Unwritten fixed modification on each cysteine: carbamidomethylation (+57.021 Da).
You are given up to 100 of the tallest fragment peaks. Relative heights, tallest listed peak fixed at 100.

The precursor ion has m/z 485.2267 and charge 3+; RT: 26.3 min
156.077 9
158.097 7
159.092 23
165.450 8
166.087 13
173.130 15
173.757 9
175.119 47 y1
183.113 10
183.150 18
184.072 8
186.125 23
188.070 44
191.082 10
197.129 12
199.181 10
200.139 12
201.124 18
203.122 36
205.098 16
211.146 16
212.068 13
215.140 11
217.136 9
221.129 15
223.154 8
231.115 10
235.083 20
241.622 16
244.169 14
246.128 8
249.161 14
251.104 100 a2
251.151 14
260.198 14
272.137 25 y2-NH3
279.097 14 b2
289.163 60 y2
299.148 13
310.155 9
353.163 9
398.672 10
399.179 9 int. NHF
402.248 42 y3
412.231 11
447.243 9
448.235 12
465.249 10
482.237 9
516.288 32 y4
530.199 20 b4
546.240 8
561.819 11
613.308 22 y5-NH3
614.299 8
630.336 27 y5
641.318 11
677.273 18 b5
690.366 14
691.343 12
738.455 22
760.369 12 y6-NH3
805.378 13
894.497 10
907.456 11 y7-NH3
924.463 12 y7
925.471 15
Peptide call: DYNHFFNNINR (prob. 99%)
Modifications: none
Chemical formula: C65H88N20O19
Mass error: +3.3 ppm
Share of listed intensity explained: 39%
Observed mass: 1452.658 Da
Order taken from the database: D1-Y2, N3-H4

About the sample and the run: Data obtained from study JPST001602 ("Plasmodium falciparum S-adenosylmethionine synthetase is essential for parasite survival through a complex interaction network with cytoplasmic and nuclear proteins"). Sample details: organism: Plasmodium falciparum; strain: NF54; extract: streptavidin pull-down of biotinylated proteins; method: nanoLC-MS/MS Orbitrap Exploris 480 DDA positive mode. For digestion, trypsin was used. Fragmentation type: HCD.